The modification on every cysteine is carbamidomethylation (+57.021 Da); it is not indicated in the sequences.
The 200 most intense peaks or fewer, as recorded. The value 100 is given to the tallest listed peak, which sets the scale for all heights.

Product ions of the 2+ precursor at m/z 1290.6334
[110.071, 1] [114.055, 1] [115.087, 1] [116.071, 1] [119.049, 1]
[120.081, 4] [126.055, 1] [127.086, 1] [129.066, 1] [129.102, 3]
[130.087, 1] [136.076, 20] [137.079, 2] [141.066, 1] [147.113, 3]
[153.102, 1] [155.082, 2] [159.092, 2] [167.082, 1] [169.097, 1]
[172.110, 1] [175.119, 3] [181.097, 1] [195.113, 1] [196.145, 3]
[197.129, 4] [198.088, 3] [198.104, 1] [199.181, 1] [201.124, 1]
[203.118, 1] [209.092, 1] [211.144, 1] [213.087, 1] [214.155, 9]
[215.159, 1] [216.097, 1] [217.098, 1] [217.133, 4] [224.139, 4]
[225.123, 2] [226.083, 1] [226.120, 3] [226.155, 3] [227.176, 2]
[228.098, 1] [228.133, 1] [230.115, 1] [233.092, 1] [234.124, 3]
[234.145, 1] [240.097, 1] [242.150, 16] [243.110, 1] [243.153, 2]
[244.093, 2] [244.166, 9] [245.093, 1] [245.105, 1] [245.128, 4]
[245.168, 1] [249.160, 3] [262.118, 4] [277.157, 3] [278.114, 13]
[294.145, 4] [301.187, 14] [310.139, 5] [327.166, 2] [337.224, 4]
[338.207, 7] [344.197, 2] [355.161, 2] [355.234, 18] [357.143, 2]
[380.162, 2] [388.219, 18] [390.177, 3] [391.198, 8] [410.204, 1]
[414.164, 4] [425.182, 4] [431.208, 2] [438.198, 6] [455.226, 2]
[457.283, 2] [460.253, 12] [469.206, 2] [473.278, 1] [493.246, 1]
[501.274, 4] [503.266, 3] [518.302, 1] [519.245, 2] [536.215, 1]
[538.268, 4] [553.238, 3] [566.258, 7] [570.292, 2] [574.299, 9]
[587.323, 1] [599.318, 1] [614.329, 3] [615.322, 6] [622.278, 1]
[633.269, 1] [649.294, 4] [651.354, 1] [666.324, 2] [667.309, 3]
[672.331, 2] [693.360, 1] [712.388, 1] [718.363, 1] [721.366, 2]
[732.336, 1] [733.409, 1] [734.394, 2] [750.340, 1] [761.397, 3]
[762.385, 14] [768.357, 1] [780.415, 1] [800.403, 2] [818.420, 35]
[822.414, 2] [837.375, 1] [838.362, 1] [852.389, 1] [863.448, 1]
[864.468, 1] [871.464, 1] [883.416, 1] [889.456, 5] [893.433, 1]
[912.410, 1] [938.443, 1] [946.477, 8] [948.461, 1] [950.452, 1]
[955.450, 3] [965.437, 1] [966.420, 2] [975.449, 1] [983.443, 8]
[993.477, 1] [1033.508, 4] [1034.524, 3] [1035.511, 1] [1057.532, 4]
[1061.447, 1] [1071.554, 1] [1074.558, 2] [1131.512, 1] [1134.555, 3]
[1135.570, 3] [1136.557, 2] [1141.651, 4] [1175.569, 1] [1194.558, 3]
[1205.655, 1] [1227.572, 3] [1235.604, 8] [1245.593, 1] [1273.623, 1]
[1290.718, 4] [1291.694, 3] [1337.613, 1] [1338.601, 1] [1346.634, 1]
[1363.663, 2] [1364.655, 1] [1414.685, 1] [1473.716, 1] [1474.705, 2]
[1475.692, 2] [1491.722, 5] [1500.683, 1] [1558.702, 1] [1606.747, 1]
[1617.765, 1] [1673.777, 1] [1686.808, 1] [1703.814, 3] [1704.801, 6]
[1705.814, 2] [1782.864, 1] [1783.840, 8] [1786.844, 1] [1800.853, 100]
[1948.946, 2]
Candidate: QLLYNFPPDQQTTSGAPFWSGPK with an M+1 precursor
Certainty: very likely
Chemical formula: C120H171N29O35 | Precursor neutral mass: 2579.252 Da (M+1 peak) | Order taken from the database: Q1-L2, N5-F6
Fragment assignments: 120.081 is immonium F | 127.086 is internal GP-CO | 129.066 is internal GA | 129.102 is y(1)-H2O | 130.087 is y(1)-NH3 | 136.076 is immonium Y | 137.079 is immonium Y iso1 | 147.113 is y(1) | 155.082 is internal GP | 159.092 is immonium W | 169.097 is internal AP | 195.113 is internal PP | 198.088 is internal SGA-H2O | 199.181 is internal LL-CO | 213.087 is internal PD | 214.155 is a(2) | 215.159 is a(2) iso1 | 216.097 is internal SGA | 217.133 is internal FP-CO | 224.139 is b(2)-H2O | 225.123 is b(2)-NH3 | 226.120 is internal GAP | 226.155 is y(2)-H2O | 227.176 is internal LL | 230.115 is internal QT | 234.124 is internal NF-CO | 242.150 is b(2) | 243.153 is b(2) iso1 | 244.093 is internal DQ | 244.166 is y(2) | 245.128 is internal FP | 262.118 is internal NF | 278.114 is internal YN | 301.187 is y(3) | 310.139 is internal PPD | 337.224 is b(3)-H2O | 338.207 is b(3)-NH3 | 355.234 is b(3) | 388.219 is y(4) | 391.198 is internal LYN | 425.182 is internal YNF | 431.208 is internal PFW | 438.198 is internal PPDQ | 469.206 is internal PDQQ | 501.274 is b(4)-NH3 | 518.302 is b(4) | 538.268 is internal LYNF | 566.258 is internal PPDQQ | 574.299 is y(5) | 614.329 is b(5)-H2O | 667.309 is internal PPDQQT | 721.366 is y(6) | 761.397 is b(6)-H2O | 762.385 is b(6)-NH3 | 800.403 is y(7)-H2O | 818.420 is y(7) | 889.456 is y(8) | 946.477 is y(9) | 1033.508 is y(10) | 1134.555 is y(11) | 1235.604 is y(12) | 1346.634 is y(13)-NH3 | 1363.663 is y(13) | 1364.655 is y(13) iso1 | 1473.716 is y(14)-H2O | 1474.705 is y(14)-NH3 | 1491.722 is y(14) | 1606.747 is y(15) | 1673.777 is b(15)-NH3 | 1703.814 is y(16) | 1783.840 is y(17)-NH3 | 1800.853 is y(17)

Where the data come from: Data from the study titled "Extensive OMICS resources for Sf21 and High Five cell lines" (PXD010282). Species listed for the study: Spodoptera frugiperda and Trichoplusia ni. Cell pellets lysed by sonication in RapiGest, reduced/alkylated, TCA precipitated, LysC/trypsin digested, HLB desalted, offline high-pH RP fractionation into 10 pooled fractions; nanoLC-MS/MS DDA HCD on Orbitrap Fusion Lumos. Experimental condition: strain: Sf21; material: cells; extract: tryptic peptides, high pH reversed-phase prefractionated; method: MaxQuant Andromeda peak list, HCD FTMS. Peptides were generated by digestion with trypsin. Fragment peaks have been charge-reduced to 1+ wherever their charge could be determined.